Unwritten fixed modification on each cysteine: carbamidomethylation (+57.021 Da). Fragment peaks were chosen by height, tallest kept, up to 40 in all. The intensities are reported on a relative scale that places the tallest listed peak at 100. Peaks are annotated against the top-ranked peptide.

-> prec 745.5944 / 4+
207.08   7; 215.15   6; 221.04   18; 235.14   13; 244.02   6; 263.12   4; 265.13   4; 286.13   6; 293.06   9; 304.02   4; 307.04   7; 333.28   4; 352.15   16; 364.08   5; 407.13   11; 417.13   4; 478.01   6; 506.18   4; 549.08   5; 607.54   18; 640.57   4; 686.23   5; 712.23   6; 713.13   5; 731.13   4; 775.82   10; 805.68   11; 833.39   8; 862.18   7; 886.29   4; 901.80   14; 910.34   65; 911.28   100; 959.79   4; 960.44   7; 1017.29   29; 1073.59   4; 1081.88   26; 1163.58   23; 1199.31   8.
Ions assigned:
y2+: 304.02
y5+: 549.08
y6+: 686.23
y8+: 886.29
y12++: 712.23
y13++: 805.68
y14++: 862.18
y15++: 910.34
y15+++: 607.54
y16+++: 640.57
y17++: 1017.29
y18++: 1081.88
y19+++: 775.82
b2+: 221.04
b3+: 352.15
y2-H2O+: 286.13
y15-H2O++ or y15-NH3++: 901.80
ID: GYMMTAYENVPLWHERDISHSSAER
How sure: 99%
PTMs: none
Calculated mass: 2978.3440 Da
Precursor mass error: +1.5 ppm
Explained intensity: 49%
Bond coverage: 14 of 24
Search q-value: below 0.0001
Source protein: Adenylosuccinate lyase (purB, P12047)
Precursor neutral mass: 2978.348 Da

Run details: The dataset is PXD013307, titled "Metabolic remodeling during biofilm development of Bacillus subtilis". Origin (species): Bacillus subtilis subsp. subtilis NCIB 3610 = ATCC 6051 = DSM 10. The sample: strain: NCIB 3610; material: pellicle biofilm cells; time: 28 h. Digested with trypsin. Fragmentation mode: HCD. Low-resolution MS/MS; allow 0.5 m/z on fragment masses.